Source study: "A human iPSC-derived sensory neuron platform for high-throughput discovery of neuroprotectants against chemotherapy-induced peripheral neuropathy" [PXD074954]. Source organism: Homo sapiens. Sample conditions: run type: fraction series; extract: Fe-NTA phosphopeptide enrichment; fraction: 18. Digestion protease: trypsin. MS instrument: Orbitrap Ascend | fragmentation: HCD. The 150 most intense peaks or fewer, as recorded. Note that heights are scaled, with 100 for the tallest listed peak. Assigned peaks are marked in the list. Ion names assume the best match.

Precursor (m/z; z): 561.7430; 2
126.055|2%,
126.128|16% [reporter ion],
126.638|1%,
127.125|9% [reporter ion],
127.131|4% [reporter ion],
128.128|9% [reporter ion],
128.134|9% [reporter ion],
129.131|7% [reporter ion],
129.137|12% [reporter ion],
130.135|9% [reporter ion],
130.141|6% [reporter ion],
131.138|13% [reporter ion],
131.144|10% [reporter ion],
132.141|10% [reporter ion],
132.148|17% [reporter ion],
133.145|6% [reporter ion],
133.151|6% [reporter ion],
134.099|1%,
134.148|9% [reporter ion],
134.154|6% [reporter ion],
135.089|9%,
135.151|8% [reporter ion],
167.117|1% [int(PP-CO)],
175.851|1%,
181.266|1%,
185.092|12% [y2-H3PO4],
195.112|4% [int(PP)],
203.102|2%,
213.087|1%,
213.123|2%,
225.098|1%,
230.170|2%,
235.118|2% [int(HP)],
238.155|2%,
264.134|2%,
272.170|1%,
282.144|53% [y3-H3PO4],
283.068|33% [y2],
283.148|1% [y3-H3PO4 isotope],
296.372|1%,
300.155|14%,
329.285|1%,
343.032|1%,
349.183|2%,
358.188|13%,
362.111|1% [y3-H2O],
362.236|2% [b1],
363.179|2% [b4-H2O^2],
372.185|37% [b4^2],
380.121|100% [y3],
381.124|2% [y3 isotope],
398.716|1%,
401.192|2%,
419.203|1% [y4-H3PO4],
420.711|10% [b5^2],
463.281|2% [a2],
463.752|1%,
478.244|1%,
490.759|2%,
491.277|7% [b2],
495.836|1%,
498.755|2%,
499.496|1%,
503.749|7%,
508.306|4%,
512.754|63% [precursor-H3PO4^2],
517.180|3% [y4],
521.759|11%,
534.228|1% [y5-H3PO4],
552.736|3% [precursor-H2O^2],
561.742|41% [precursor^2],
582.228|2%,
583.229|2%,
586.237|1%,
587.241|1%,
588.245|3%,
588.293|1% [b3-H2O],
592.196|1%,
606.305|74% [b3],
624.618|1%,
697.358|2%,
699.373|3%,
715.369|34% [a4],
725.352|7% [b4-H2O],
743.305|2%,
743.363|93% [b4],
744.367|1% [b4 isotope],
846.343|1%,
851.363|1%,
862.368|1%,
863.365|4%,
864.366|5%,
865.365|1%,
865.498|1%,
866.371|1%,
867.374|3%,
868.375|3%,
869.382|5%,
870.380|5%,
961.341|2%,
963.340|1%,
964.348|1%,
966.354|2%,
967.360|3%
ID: [TMTpro]-GEDHPPS[Phospho]
Estimated confidence: near certain
Modifications: a TMTpro tag on the N-terminus and phosphorylation on S7 | Chemical formula: C38[13C]7H69N10[15N]2O19P | Precursor mass error: -0.1 ppm | Bond coverage: 5 of 6 | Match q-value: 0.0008 | Species: Homo sapiens